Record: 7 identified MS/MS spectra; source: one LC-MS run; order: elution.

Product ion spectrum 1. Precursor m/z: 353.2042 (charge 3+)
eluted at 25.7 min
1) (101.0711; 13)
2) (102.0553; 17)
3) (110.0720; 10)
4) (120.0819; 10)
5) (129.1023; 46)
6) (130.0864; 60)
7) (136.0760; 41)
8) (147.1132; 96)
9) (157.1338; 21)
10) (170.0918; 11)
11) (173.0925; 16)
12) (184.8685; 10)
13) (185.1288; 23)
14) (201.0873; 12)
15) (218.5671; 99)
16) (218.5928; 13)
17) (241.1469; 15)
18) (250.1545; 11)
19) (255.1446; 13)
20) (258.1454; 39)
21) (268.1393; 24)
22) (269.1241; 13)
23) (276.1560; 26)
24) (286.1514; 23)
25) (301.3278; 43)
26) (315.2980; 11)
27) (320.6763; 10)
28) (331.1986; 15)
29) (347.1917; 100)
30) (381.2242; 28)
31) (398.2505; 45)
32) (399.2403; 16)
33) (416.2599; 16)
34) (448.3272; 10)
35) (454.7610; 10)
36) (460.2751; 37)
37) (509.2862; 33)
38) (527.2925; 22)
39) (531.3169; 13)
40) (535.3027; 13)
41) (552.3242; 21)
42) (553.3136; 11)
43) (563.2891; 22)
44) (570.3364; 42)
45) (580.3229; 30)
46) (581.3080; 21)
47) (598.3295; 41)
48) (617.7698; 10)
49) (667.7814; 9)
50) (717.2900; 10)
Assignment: ERLQAIAEK 99%
Precursor mass error: -1.9 ppm
Backbone bonds with an ion: 7 of 8
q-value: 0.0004
Measured neutral mass: 1056.591 Da
Peak labels:
mz,ion
147.1132,y1
276.1560,y2
347.1917,y3
460.2751,y4
531.3169,y5
286.1514,b2
399.2403,b3
527.2925,b4
598.3295,b5
129.1023,y1-18
130.0864,y1-17
258.1454,y2-18
268.1393,b2-18
269.1241,b2-17
381.2242,b3-18
509.2862,b4-18
255.1446,b4-18(2+)
580.3229,b5-18
581.3080,b5-17
102.0553,a1
570.3364,a5
157.1338,internal-AI-28
173.0925,internal-AE-28
185.1288,internal-AI
201.0873,internal-AE
398.2505,internal-RLQ
101.0711,imm(Q)

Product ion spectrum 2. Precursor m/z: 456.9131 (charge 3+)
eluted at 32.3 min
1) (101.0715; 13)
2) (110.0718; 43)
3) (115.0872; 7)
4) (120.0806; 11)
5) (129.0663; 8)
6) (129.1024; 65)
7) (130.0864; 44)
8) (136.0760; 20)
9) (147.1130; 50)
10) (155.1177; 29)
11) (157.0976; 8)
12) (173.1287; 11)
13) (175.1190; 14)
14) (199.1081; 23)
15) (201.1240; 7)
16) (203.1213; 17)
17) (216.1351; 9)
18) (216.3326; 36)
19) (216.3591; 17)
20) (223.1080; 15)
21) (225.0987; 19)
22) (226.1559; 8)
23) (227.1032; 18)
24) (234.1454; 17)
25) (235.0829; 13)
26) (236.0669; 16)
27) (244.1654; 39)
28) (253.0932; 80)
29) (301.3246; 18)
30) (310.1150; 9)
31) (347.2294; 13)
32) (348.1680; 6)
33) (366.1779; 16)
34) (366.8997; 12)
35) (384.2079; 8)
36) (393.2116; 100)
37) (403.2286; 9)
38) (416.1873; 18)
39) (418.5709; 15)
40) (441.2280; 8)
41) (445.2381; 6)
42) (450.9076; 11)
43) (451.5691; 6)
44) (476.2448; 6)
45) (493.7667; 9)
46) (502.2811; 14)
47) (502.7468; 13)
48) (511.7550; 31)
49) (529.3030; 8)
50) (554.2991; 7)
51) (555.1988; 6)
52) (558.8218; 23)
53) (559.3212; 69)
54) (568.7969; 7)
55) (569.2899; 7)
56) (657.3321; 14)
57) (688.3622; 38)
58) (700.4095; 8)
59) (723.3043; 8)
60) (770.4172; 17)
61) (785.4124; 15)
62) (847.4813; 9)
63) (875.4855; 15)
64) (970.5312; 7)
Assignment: DHLQSGRLDLSK 99%
Precursor mass error: +1.3 ppm
Backbone bonds with an ion: 6 of 11
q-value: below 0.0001
Measured neutral mass: 1367.717 Da
Peak labels:
mz,ion
147.1130,y1
234.1454,y2
347.2294,y3
502.2811,y9(2+)
558.8218,y10(2+)
418.5709,y11(3+)
253.0932,b2
366.1779,b3
511.7550,b9(2+)
129.1024,y1-18
130.0864,y1-17
216.1351,y2-18
493.7667,y9-17(2+)
235.0829,b2-18
348.1680,b3-18
502.7468,b9-18(2+)
225.0987,a2
450.9076,parent-18(3+)
101.0715,imm(Q)
110.0718,imm(H)

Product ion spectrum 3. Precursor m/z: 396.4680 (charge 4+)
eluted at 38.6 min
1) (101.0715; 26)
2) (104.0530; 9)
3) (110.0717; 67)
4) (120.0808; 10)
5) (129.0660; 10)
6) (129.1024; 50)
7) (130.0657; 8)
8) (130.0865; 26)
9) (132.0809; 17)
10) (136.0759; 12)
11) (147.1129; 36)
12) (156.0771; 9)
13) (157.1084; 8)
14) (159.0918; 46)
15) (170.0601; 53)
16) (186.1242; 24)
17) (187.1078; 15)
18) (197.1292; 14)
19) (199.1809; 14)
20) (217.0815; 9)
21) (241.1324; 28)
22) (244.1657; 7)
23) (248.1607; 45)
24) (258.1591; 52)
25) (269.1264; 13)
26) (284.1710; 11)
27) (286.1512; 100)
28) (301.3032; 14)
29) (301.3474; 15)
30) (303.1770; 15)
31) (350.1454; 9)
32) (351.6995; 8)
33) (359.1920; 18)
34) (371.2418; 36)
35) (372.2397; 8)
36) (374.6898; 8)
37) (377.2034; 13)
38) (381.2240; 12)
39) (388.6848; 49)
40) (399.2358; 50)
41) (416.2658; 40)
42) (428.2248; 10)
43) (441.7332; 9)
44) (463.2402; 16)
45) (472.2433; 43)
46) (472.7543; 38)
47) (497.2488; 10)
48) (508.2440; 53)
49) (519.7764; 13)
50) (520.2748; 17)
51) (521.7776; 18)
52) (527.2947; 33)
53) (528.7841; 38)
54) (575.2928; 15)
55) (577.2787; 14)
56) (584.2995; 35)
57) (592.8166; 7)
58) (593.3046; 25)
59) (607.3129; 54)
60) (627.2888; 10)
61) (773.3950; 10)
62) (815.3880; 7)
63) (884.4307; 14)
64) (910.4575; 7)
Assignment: REIQIMRDLSGHK 99%
Precursor mass error: +1.2 ppm
Backbone bonds with an ion: 8 of 12
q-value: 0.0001
Measured neutral mass: 1581.843 Da
Peak labels:
mz,ion
147.1129,y1
284.1710,y2
428.2248,y4
472.2433,y8(2+)
528.7841,y9(2+)
592.8166,y10(2+)
286.1512,b2
399.2358,b3
527.2947,b4
521.7776,b8(2+)
129.1024,y1-18
130.0865,y1-17
463.2402,y8-18(2+)
519.7764,y9-18(2+)
520.2748,y9-17(2+)
584.2995,y10-17(2+)
269.1264,b2-17
381.2240,b3-18
377.2034,b6-18(2+)
258.1591,a2
371.2418,a3
101.0715,imm(Q)
104.0530,imm(M)
110.0717,imm(H)

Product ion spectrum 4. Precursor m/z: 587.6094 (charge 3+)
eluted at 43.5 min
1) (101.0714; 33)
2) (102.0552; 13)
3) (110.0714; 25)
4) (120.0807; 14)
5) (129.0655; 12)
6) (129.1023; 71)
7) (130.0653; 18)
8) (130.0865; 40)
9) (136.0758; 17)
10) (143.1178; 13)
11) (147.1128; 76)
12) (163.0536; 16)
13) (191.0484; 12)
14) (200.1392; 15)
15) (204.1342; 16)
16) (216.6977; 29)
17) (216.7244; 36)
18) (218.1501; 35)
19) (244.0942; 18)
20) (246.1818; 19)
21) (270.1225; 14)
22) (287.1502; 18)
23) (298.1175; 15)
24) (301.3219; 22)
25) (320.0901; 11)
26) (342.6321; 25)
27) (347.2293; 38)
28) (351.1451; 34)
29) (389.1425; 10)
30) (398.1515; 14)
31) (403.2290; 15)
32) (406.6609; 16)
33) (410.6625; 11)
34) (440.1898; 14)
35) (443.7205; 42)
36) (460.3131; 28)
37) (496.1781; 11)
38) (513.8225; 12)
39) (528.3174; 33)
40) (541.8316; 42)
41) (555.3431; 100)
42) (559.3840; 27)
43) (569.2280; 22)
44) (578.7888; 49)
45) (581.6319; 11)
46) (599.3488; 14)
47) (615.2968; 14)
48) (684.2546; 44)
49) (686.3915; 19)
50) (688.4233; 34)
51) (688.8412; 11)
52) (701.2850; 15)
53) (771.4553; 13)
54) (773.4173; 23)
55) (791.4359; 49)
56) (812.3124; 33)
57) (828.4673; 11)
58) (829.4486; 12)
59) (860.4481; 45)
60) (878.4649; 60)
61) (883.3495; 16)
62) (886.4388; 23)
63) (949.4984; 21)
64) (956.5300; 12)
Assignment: STHNEDQASCEVLTVK 99%
Precursor mass error: +1.0 ppm
Backbone bonds with an ion: 12 of 15
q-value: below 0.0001
Measured neutral mass: 1759.806 Da
Peak labels:
mz,ion
147.1128,y1
246.1818,y2
347.2293,y3
460.3131,y4
559.3840,y5
688.4233,y6
791.4359,y7
878.4649,y8
949.4984,y9
440.1898,b4
569.2280,b5
684.2546,b6
342.6321,b6(2+)
812.3124,b7
406.6609,b7(2+)
883.3495,b8
129.1023,y1-18
130.0865,y1-17
773.4173,y7-18
860.4481,y8-18
398.1515,b7-17(2+)
163.0536,internal-SC-28
191.0484,internal-SC
244.0942,internal-NE
320.0901,internal-SCE
496.1781,internal-HNED
101.0714,imm(Q)
102.0552,imm(E)
110.0714,imm(H)

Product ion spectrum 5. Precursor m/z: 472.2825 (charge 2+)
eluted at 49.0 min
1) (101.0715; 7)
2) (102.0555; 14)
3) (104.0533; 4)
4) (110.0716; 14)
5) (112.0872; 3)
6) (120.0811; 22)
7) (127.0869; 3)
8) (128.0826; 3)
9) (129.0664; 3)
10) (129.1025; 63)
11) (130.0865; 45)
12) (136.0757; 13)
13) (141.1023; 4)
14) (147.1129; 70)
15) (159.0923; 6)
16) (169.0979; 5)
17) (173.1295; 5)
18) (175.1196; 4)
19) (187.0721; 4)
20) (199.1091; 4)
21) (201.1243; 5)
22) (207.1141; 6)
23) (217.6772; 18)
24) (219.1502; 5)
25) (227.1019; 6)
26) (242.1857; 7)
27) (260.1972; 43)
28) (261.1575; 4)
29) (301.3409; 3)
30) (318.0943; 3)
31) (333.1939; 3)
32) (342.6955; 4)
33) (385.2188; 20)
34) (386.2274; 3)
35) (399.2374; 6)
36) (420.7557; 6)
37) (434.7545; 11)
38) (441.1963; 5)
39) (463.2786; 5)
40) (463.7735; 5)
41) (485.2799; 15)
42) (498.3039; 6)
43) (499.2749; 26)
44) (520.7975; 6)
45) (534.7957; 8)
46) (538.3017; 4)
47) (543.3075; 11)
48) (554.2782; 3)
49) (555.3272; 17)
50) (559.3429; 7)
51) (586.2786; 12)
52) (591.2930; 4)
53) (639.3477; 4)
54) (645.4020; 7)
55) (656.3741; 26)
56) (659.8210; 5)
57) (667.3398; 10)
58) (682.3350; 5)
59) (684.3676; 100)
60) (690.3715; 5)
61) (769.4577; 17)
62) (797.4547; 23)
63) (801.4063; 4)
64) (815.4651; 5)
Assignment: RLDLGELK 98%
Precursor mass error: +0.7 ppm
Backbone bonds with an ion: 5 of 7
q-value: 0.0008
Measured neutral mass: 942.550 Da
Peak labels:
mz,ion
147.1129,y1
260.1972,y2
559.3429,y5
385.2188,b3
498.3039,b4
555.3272,b5
684.3676,b6
797.4547,b7
129.1025,y1-18
130.0865,y1-17
242.1857,y2-18
538.3017,b5-17
667.3398,b6-17
656.3741,a6
769.4577,a7
463.2786,parent-18(2+)
463.7735,parent-17(2+)
187.0721,internal-GE
102.0555,imm(E)
112.0872,imm(R-17)

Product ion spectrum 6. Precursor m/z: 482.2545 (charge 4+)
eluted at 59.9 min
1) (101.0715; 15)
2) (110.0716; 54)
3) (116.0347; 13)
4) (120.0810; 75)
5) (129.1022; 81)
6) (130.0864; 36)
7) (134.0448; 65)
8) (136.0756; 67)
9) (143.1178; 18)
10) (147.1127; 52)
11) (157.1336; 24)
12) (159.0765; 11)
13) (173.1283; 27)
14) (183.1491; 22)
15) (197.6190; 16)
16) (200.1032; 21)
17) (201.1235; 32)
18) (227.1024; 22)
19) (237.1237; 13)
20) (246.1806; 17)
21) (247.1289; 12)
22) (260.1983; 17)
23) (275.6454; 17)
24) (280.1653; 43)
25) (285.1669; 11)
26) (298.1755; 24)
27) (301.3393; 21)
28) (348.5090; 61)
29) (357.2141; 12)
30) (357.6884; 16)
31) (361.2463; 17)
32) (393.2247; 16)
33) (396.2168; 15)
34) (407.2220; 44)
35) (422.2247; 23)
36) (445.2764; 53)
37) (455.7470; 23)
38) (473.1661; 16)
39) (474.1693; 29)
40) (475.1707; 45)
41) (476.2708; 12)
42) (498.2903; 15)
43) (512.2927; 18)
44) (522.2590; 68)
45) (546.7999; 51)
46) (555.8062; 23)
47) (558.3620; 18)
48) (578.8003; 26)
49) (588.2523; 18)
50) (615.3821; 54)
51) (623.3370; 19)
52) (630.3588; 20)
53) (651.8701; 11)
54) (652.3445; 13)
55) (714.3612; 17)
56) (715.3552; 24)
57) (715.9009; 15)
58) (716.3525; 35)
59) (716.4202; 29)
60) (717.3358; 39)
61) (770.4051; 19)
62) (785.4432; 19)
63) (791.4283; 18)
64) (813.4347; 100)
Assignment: RAGHQLQHDLFFDTLK 99%
Precursor mass error: -1.0 ppm
Backbone bonds with an ion: 11 of 15
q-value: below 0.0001
Measured neutral mass: 1924.989 Da
Peak labels:
mz,ion
147.1127,y1
260.1983,y2
361.2463,y3
476.2708,y4
623.3370,y5
770.4051,y6
285.1669,b3
422.2247,b4
275.6454,b5(2+)
791.4283,b7
396.2168,b7(2+)
522.2590,b9(2+)
348.5090,b9(3+)
578.8003,b10(2+)
129.1022,y1-18
130.0864,y1-17
101.0715,imm(Q)
110.0716,imm(H)
120.0810,imm(F)

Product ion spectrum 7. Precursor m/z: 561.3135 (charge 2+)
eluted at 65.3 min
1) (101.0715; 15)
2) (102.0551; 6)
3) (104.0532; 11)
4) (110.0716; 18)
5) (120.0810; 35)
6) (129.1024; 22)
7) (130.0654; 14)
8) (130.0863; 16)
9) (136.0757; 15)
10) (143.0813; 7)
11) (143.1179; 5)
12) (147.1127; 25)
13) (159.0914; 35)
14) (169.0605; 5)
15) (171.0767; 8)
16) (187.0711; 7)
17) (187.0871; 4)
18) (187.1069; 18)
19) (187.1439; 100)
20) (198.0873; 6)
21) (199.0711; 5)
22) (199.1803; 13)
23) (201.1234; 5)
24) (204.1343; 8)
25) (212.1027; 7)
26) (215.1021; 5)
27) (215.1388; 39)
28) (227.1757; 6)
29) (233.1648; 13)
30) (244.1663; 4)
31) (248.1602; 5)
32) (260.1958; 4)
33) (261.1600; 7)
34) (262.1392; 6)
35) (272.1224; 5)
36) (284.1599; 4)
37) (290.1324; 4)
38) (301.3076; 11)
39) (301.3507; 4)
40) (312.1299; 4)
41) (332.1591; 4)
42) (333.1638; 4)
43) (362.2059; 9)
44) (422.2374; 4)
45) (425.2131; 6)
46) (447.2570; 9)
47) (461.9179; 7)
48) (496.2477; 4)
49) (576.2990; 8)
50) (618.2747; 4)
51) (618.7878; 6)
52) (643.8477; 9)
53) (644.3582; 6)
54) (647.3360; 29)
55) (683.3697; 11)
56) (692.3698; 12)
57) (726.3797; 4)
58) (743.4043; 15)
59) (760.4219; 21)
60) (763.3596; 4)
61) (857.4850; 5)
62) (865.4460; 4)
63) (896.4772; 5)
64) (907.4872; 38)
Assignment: TLFLAENSVK 99%
Precursor mass error: -0.3 ppm
Backbone bonds with an ion: 6 of 9
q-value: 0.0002
Measured neutral mass: 1120.612 Da
Peak labels:
mz,ion
147.1127,y1
447.2570,y4
576.2990,y5
647.3360,y6
760.4219,y7
907.4872,y8
215.1388,b2
362.2059,b3
129.1024,y1-18
130.0863,y1-17
187.1439,a2
187.1069,internal-SV
233.1648,internal-LF-28
261.1600,internal-LF
102.0551,imm(E)
120.0810,imm(F)

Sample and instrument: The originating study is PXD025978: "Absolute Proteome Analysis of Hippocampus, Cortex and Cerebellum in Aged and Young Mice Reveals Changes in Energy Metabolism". Species of origin: Mus musculus. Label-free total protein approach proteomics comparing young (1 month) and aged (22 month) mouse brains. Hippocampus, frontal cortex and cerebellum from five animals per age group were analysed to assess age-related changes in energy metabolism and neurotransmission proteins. Recorded for this sample: strain: C57BL/10J; extract: SDS lysate, MED FASP LysC and trypsin digest. Digested with trypsin. Mass spectrometer: Q Exactive HF. Fragmentation method: HCD.